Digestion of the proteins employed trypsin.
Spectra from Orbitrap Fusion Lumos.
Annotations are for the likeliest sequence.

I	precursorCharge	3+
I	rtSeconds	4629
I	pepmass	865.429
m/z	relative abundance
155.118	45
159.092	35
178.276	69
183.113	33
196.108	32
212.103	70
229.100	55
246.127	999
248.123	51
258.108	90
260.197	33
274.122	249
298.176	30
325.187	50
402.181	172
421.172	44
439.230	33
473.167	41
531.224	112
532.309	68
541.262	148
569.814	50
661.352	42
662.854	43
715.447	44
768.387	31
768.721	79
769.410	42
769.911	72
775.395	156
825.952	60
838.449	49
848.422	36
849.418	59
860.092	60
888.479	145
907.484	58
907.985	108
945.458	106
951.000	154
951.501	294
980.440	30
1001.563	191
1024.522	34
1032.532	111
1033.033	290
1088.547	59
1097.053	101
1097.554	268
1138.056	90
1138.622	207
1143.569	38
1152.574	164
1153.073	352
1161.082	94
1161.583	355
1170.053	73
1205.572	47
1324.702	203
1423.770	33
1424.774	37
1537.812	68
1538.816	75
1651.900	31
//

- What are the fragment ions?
  260.197 -> y2 | 532.309 -> y5 | 661.352 -> y6 | 775.395 -> y7 | 888.479 -> y8 | 1001.563 -> y9 | 1138.622 -> y10 | 569.814 -> y10²⁺ | 1324.702 -> y11 | 662.854 -> y11²⁺ | 1423.770 -> y12 | 1537.812 -> y13 | 769.410 -> y13²⁺ | 825.952 -> y14²⁺ | 907.484 -> y15²⁺ | 951.000 -> y16²⁺ | 1032.532 -> y17²⁺ | 1097.053 -> y18²⁺ | 1161.082 -> y19²⁺ | 274.122 -> b2 | 402.181 -> b3 | 531.224 -> b4 | 1088.547 -> y18-NH3²⁺ | 1152.574 -> y19-NH3²⁺ | 246.127 -> a2 | 258.108 -> QE internal | 421.172 -> QEY internal | 159.092 -> immonium W | 769.911 -> y13²⁺ iso1 | 907.985 -> y15²⁺ iso1 | 951.501 -> y16²⁺ iso1 | 1153.073 -> y19-NH3²⁺ iso1 | 1424.774 -> y12 iso1 | 1538.816 -> y13 iso1

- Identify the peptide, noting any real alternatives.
  C(cam)IQEYSYLNVWHLINEGNTLK
Reliability: 99%
Could also be: none

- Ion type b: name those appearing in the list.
  b2, b3 and b4.

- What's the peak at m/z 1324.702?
  The peak at m/z 1324.702 belongs to y11, i.e. the last 11 residues (WHLINEGNTLK), charge 1+.